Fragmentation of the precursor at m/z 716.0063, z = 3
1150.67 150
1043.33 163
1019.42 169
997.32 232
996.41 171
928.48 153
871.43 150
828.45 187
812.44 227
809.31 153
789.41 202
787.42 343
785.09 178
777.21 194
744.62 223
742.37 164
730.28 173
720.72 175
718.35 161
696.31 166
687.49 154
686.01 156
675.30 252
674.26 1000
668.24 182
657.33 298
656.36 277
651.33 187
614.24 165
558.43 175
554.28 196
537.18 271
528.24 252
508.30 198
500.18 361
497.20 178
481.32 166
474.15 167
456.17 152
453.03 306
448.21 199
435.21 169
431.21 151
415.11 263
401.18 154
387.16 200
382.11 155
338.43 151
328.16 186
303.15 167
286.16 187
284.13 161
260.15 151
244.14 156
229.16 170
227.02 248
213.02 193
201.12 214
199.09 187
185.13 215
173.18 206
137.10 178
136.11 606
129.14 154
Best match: EPDEFGGTYYSILPEGMIK
Certainty: 0.90
Elemental formula: C98H144N20O32S
Explained intensity: 28%
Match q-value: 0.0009
From protein: Peptidase M14, carboxypeptidase A (Tery_2921, Q110I7)
Residues: 182-200
Stretches of unproven order: E1-P2, D3-Y9, Y10-I12, P14-E15, G16-M17, I18-K19
Fragment assignments: imm(Y) 136.11; a2 199.09; b2 227.02; y2 260.15; y4-NH3 431.21; y4 448.21; b4-H2O 453.03; y11(2+) or y6-NH3 657.33; y6 674.26; y7 787.42; b9 996.41; y10 1150.67

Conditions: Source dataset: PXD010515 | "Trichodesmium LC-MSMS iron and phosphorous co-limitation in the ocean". The analysed material came from Trichodesmium erythraeum IMS101. Experimental condition: strain: IMS101. Digestion of the proteins employed trypsin. The measurements were made on Orbitrap Fusion. Fragments were measured at unit resolution, so match them within 0.5 m/z.